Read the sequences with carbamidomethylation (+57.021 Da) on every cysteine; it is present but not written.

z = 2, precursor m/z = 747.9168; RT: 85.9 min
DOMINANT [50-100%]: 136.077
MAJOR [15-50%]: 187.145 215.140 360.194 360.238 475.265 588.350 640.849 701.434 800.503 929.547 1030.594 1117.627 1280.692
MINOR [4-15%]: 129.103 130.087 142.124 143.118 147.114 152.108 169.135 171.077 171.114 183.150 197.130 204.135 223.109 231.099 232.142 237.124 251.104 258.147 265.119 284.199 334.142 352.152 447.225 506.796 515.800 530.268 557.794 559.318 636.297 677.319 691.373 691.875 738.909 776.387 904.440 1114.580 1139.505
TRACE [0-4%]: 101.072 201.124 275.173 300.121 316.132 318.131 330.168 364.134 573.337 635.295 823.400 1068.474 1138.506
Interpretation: LTYSTEVLLDRGK
Probability correct: 99%
PTMs: none
Monoisotopic mass: 1493.8090 Da
Precursor error: +6.7 ppm
Matched intensity: 83%
Taxon: Homo sapiens
Neutral mass: 1493.819 Da
Peak labels: 129.103 y1-H2O, 130.087 y1-NH3, 136.077 immonium Y, 147.114 y1, 187.145 a2, 197.130 b2-H2O, 204.135 y2, 215.140 b2, 223.109 int(YS-CO), 231.099 int(TE), 237.124 int(TY-CO), 251.104 int(YS), 265.119 int(TY), 300.121 int(STE-H2O), 318.131 int(STE), 330.168 int(TEV), 334.142 int(TYS-H2O), 352.152 int(TYS), 360.194 b3-H2O, 360.238 y3, 447.225 b4-H2O, 475.265 y4, 506.796 y9-H2O²⁺, 515.800 y9²⁺, 559.318 y10²⁺, 588.350 y5, 640.849 y11²⁺, 677.319 b6-H2O, 691.373 y12²⁺, 691.875 y12²⁺+i, 701.434 y6, 738.909 precursor-H2O²⁺, 776.387 b7-H2O, 800.503 y7, 929.547 y8, 1030.594 y9, 1117.627 y10, 1280.692 y11

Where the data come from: Species of origin: Homo sapiens. Protease for the digest: trypsin. Fragmentation mode: HCD.